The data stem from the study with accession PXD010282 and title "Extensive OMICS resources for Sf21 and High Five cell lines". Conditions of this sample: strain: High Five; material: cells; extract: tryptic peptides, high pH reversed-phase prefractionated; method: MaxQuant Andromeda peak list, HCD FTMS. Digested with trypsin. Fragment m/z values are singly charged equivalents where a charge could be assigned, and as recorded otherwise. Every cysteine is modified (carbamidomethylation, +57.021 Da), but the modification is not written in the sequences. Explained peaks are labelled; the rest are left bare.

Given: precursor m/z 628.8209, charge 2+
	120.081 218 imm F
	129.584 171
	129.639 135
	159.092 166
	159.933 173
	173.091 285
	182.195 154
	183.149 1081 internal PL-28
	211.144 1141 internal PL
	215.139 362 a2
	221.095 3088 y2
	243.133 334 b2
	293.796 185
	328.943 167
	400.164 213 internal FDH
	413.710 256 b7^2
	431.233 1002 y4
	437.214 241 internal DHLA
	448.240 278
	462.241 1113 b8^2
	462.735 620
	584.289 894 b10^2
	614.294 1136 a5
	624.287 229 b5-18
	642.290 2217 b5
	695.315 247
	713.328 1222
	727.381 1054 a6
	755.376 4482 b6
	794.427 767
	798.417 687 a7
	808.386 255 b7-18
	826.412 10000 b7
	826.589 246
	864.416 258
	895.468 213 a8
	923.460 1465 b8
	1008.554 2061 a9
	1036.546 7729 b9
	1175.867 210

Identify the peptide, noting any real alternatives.
IEFDHLAPLMA - confident

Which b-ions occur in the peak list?
b2, b5, b6, b7, b8, b9 and b10.